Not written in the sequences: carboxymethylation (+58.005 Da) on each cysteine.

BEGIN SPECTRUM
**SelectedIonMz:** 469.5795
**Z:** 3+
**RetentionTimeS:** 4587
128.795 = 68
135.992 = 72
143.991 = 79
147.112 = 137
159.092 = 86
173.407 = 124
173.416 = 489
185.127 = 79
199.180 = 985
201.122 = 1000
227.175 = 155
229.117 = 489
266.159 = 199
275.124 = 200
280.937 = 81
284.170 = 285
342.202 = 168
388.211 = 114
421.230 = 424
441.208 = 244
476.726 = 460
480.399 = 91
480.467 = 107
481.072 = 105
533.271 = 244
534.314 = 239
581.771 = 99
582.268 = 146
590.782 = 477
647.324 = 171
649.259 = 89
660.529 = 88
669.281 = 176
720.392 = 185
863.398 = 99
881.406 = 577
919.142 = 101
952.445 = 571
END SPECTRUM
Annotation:
147.112 y(1)
284.170 y(2)
421.230 y(3)
534.314 y(4)
720.392 y(5)
881.406 y(6)
441.208 y(6)^2
952.445 y(7)
476.726 y(7)^2
533.271 y(8)^2
590.782 y(9)^2
647.324 y(10)^2
227.175 b(2)
342.202 b(3)
266.159 y(2)-H2O
581.771 y(9)-H2O^2
582.268 y(9)-NH3^2
199.180 a(2)
185.127 int(IA)
201.122 int(LD-CO)
229.117 int(LD)
275.124 int(HH)
388.211 int(IHH)
159.092 immonium W
Peptide: LLDIACWIHHK, 99%
Mods: only the fixed ones | Monoisotopic mass: 1405.7176 Da | Error: -0.7 ppm | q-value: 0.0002 | Taxon: Homo sapiens | Observed mass: 1405.717 Da | Residues whose order the peaks leave open: none

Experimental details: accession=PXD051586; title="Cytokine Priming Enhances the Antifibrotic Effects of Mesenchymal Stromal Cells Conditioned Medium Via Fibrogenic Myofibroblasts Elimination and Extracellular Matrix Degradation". Source organism: Homo sapiens. Recorded for this sample: strain: adipose-derived mesenchymal stromal cells; material: conditioned medium; treatment: none (resting); extract: proteins retained on 3 kDa filter. The protease used was trypsin. Instrument for these spectra: Orbitrap Fusion.